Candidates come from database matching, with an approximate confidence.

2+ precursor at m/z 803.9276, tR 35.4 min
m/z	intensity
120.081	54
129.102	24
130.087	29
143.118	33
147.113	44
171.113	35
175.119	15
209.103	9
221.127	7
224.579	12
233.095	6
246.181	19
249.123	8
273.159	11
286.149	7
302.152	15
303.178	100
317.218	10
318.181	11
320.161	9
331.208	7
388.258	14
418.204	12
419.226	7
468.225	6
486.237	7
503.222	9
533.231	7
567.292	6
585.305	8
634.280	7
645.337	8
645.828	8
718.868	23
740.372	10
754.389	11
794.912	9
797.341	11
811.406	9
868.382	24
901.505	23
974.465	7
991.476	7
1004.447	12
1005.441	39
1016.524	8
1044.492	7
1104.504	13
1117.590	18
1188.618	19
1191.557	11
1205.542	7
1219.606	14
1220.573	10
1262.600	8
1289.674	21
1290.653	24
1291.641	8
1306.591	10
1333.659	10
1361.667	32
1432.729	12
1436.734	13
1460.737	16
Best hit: VAFTATDERVEAAVK
Confidence: 99%
Modified residues: none | Formula: C70H115N19O24 | Precursor mass error: +2.7 ppm | Share of listed intensity explained: 58% | Cleavages seen: 12 of 14 | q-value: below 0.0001 | Species: Streptomyces peucetius | Precursor neutral mass: 1605.841 Da
Interpreted peaks:
m/z 120.081: imm F
m/z 129.102: y1-H2O
m/z 130.087: y1-NH3
m/z 143.118: a2
m/z 147.113: y1
m/z 171.113: b2
m/z 221.127: internal FT-CO
m/z 246.181: y2
m/z 249.123: internal FT
m/z 286.149: internal ER
m/z 302.152: internal AFT-H2O
m/z 317.218: y3
m/z 318.181: b3
m/z 320.161: internal AFT
m/z 388.258: y4
m/z 419.226: b4
m/z 645.337: y12 2+
m/z 645.828: b12 2+
m/z 718.868: y13 2+
m/z 754.389: y14 2+
m/z 794.912: prec-H2O 2+
m/z 901.505: y8
m/z 974.465: b9-NH3
m/z 991.476: b9
m/z 1016.524: y9
m/z 1117.590: y10
m/z 1188.618: y11
m/z 1219.606: b11
m/z 1289.674: y12
m/z 1290.653: b12
m/z 1361.667: b13
m/z 1436.734: y13
m/z 1460.737: b14

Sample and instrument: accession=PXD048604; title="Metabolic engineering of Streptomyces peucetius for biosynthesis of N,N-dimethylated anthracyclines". The sample analysed here came from Streptomyces peucetius subsp. caesius. Proteolysis: trypsin. The mass spectrometer used was Q Exactive HF, with HCD as the fragmentation method.